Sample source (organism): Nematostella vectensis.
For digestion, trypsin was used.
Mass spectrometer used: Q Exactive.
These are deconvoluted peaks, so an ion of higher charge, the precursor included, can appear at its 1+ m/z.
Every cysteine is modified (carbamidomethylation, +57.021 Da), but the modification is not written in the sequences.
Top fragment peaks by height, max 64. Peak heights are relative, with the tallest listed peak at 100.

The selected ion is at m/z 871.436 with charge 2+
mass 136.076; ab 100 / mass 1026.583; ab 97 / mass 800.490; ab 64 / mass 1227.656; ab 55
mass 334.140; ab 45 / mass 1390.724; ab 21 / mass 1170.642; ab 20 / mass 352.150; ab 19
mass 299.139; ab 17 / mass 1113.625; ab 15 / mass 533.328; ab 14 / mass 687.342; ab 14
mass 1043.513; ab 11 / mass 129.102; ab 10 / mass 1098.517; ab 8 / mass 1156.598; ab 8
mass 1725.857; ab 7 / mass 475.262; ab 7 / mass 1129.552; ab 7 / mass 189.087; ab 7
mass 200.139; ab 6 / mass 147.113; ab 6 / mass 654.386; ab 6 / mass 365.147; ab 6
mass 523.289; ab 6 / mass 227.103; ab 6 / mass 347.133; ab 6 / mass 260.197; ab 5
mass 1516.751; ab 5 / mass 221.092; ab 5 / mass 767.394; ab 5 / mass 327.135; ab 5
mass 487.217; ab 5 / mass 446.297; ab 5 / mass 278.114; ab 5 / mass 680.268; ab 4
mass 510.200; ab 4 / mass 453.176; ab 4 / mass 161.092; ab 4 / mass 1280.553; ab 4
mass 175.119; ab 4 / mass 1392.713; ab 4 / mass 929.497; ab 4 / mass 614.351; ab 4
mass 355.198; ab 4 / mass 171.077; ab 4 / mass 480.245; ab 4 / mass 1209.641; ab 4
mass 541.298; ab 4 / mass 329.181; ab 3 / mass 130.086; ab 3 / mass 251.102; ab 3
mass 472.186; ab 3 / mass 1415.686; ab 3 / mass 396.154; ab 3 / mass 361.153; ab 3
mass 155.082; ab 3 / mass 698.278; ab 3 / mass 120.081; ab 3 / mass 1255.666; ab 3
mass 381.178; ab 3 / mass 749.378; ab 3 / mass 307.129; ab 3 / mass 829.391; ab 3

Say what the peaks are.
147.11 (y1+) | 260.20 (y2+) | 446.30 (y4+) | 533.33 (y5+) | 800.49 (y8+) | 1026.58 (y10+) | 1170.64 (y12+) | 1227.66 (y13+) | 1390.72 (y14+) | 189.09 (b2+) | 352.15 (b3+) | 129.10 (y1-H2O+) | 130.09 (y1-NH3+) | 1209.64 (y13-H2O+) | 171.08 (b2-H2O+) | 334.14 (b3-H2O+) | 698.28 (b7-H2O+) | 161.09 (a2+) | 155.08 (int(PG)) | 221.09 (int(YG)) | 227.10 (int(PE)) | 251.10 (int(SY)) | 278.11 (int(YGG)) | 299.14 (int(YY-CO)) | 327.14 (int(YY)) | 355.20 (int(PGLS)) | 365.15 (int(YGGS)) | 381.18 (int(PEPG)) | 541.30 (int(PGLSSV)) | 136.08 (imm Y)

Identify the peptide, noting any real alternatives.
  TSYYGGSPEPGLSSVIK [0.99]

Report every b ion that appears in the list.
b2 and b3.

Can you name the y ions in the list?
y1, y2, y4, y5, y8, y10, y12, y13 and y14.

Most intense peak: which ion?
That peak, m/z 136.076, is imm Y: the immonium ion of tyrosine.